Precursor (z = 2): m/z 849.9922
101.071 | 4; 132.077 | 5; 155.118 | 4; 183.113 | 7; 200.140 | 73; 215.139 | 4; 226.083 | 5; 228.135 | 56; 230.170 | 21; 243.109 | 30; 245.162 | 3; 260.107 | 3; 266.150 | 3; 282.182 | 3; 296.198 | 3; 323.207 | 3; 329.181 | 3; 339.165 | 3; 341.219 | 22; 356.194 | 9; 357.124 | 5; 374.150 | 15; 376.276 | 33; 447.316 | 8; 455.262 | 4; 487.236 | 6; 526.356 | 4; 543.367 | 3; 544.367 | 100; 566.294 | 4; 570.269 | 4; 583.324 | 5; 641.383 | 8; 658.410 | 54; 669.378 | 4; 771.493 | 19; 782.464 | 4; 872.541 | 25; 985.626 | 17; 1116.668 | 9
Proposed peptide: NLINQMLTINPAK(+229.16)
Probability correct: 99%
Calculated mass: 1697.9701 Da
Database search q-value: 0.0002
Observed mass: 1697.970 Da
Order not shown by the fragments: N1-L2
Labelled peaks: 101.071 (imm Q), 200.140 (a2), 215.139 (int LT), 228.135 (b2), 230.170 (cleaved tag), 243.109 (int NQ), 260.107 (int QM), 323.207 (b3-H2O), 329.181 (int TIN), 341.219 (b3), 356.194 (int INQ), 374.150 (int NQM), 376.276 (y1), 447.316 (y2), 455.262 (b4), 487.236 (int INQM), 526.356 (y3-H2O), 544.367 (y3), 566.294 (b5-NH3), 583.324 (b5), 641.383 (y4-NH3), 658.410 (y4), 771.493 (y5), 872.541 (y6), 985.626 (y7), 1116.668 (y8)

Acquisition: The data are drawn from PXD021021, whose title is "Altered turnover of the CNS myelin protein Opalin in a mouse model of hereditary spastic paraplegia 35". The biological material was derived from Mus musculus. Sample conditions: material: brain myelin; mixed conditions: wild type and FA2H knockout at 6, 13 and 17 months. enzyme=trypsin. Mass spectrometer: LTQ Orbitrap Velos. Peaks come from MaxQuant's processed lists, in which most multiply charged fragments are given as 1+.